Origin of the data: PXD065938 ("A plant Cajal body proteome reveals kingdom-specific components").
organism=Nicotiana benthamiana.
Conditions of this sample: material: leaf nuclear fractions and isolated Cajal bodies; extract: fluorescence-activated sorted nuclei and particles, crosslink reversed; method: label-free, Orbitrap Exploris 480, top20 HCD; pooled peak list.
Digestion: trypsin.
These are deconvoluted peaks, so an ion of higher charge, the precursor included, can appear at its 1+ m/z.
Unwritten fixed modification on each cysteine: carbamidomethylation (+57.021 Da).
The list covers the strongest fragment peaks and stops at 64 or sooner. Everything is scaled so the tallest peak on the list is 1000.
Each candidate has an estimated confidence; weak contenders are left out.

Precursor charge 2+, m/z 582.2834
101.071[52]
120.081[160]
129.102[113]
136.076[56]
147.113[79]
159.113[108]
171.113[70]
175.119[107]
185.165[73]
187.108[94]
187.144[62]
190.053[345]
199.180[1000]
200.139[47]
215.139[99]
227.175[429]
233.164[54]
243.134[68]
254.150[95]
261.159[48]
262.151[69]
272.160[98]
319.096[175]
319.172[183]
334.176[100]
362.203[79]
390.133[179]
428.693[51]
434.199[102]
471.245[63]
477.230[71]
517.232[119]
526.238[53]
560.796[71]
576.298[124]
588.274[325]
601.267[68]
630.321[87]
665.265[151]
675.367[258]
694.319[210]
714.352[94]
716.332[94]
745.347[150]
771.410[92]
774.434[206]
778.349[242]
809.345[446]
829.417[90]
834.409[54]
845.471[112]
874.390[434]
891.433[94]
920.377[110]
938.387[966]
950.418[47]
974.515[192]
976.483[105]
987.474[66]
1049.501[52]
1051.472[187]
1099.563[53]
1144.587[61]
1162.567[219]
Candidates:
1. (+42.01)-M(+15.99)EAVVVDAGSK (prob. 99%)
Formula: C48H82N12O19S
Calculated mass: 1162.5540 Da
Mass error: -1.5 ppm
Explained intensity: 23%
Cleavages seen: 8 of 10
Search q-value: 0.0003
Neutral mass: 1162.552 Da
Order not shown by the fragments: A8-S10
Interpreted peaks: 190.053 = b1+; 588.274 = b5+; 675.367 = y7+; 774.434 = y8+; 974.515 = y10+; 390.133 = b3+; 319.096 = b2+; 576.298 = y6+; 129.102 = y1-H2O+; 845.471 = y9+; 147.113 = y1+; 362.203 = y4+; 477.230 = y5+